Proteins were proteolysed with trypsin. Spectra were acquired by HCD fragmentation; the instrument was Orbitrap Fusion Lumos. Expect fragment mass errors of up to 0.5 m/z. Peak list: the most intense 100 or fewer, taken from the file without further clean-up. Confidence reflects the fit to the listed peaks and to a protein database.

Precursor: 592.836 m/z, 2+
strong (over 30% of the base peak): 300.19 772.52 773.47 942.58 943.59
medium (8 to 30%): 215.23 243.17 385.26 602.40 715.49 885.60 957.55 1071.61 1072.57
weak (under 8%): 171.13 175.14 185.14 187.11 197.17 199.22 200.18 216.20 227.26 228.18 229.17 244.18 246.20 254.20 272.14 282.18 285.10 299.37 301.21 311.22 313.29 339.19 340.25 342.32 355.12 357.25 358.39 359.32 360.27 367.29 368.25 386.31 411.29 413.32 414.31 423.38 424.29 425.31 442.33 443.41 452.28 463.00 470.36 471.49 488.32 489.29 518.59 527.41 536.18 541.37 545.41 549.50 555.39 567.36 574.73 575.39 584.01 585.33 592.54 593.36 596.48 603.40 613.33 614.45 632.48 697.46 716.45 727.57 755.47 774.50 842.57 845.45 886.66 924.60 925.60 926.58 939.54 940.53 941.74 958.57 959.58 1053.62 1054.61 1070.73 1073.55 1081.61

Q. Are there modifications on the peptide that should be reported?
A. None.

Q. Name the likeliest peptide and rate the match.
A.
#1 IEGIGINEIAR: near certain

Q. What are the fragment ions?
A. 772.52 y7+; 942.58 y9+; 943.59 y9+ isotope; 773.47 y7+ isotope; 300.19 b3+; 215.23 a2+; 1071.61 y10+; 243.17 b2+; 602.40 y5+; 1072.57 y10+ isotope; 385.26 a4+; 715.49 y6+; 885.60 y8+; 603.40 y5+ isotope; 584.01 prec-H2O++; 1053.62 y10-H2O+; 886.66 y8+ isotope; 488.32 y4+; 228.18 y2-H2O+; 359.32 y3+; 175.14 y1+; 716.45 y6+ isotope; 585.33 y5-NH3+; 246.20 y2+; 939.54 b9+; 755.47 y7-NH3+; 282.18 b3-H2O+; 442.33 a5+; 925.60 y9-NH3+; 413.32 b4+; 940.53 b9+ isotope; 360.27 y3+ isotope; 926.58 y9-NH3+ isotope; 489.29 y4+ isotope